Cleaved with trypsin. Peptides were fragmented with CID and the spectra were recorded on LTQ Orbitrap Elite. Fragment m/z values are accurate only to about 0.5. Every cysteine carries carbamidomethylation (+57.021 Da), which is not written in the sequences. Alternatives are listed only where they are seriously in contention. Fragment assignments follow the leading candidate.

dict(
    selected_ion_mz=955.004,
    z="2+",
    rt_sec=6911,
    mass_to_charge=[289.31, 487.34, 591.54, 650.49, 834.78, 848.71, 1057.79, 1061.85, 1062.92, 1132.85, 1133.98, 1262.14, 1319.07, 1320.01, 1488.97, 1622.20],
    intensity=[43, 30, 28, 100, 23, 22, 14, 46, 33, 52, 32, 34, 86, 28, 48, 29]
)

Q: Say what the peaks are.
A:
mz,ion
289.31,y3
487.34,y5
591.54,b5
650.49,y6
834.78,y8
848.71,b8
1057.79,b10-H2O
1061.85,y10
1062.92,y10 M+1
1132.85,y11
1133.98,y11 M+1
1262.14,y12
1319.07,y13
1320.01,y13 M+1
1488.97,y15

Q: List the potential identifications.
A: CLFGLGEALNAIYVVGGR (confidence 0.99)

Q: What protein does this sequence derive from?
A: Kelch-like protein 40 (Klhl40, Q9D783), residues 403 to 420.

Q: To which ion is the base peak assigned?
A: m/z 650.49 is due to y6, that is, the last 6 residues (YVVGGR), charge 1+.

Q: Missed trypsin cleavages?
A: No missed cleavages.